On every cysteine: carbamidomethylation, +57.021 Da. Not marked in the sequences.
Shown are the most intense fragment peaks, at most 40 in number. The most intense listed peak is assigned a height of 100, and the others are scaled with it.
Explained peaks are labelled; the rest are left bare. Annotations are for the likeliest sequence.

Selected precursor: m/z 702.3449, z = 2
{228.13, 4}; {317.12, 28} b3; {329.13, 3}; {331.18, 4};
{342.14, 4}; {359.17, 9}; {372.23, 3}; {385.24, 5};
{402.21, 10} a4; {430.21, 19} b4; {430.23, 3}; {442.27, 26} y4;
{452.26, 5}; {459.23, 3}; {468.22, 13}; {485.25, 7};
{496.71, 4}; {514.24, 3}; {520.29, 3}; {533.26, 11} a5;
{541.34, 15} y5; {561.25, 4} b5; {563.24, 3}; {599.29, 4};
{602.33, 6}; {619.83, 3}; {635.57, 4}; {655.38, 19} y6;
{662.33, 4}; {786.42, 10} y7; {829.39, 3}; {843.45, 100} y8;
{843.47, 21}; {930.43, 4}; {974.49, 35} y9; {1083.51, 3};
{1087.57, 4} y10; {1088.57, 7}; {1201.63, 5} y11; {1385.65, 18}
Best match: AMNLMGMNVGPLR
Conf.: high
Also possible: n/a
Modifications: none | Cleavages seen: 8 of 12 | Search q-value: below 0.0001 | Observed mass: 1402.675 Da | Order not shown by the fragments: A1-M2, G10-R13

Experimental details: Digested with trypsin.